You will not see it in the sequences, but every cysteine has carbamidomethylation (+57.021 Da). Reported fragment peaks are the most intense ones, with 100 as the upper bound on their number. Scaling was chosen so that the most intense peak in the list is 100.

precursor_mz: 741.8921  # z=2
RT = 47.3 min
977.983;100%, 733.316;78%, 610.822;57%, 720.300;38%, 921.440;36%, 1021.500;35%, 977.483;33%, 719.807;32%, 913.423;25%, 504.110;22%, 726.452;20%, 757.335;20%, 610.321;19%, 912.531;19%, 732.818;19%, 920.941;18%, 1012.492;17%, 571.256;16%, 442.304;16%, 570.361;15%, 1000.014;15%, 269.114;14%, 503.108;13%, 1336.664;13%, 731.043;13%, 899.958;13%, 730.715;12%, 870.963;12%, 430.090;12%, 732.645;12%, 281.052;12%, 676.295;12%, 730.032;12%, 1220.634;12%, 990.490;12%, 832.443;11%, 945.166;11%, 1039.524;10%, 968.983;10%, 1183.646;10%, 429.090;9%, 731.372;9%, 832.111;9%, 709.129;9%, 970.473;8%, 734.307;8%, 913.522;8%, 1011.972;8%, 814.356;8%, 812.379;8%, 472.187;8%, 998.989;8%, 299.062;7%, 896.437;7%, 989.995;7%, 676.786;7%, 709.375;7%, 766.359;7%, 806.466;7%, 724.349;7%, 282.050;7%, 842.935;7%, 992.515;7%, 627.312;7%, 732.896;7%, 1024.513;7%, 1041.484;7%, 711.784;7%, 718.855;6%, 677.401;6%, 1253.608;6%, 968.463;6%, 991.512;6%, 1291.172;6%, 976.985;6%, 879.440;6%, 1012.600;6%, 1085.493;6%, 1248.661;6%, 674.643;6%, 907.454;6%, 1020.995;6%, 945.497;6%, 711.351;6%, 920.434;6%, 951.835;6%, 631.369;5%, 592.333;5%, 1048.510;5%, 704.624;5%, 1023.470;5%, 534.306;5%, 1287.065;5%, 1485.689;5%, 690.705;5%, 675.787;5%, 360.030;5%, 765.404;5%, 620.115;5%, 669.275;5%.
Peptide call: (pyro)-QCSIVWGVQPVVK
ID confidence: 0.90
Not ruled out: nothing close
Elemental formula: C68H107N17O18S; Precursor error: -0.3 ppm; Backbone bonds with an ion: 7 of 12; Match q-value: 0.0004; Taxon: Staphylococcus aureus; Precursor neutral mass: 1481.770 Da
Marked peaks:
442.304 → y4
472.187 → b4
570.361 → y5
571.256 → b5
726.452 → y7
757.335 → b6
814.356 → b7
912.531 → y8
913.423 → b8
1023.470 → b9-H2O
1041.484 → b9
1336.664 → b12

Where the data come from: Sample species: Staphylococcus aureus. The sample: strain: USA300 JE2; material: cells; medium: tryptic soy agar with 100 mM MgCl2; time: 24 h growth; extract: streptavidin enrichment of probe-labelled proteins. The digesting enzyme was trypsin. For these measurements the instrument was LTQ Orbitrap and fragmentation was done by CID.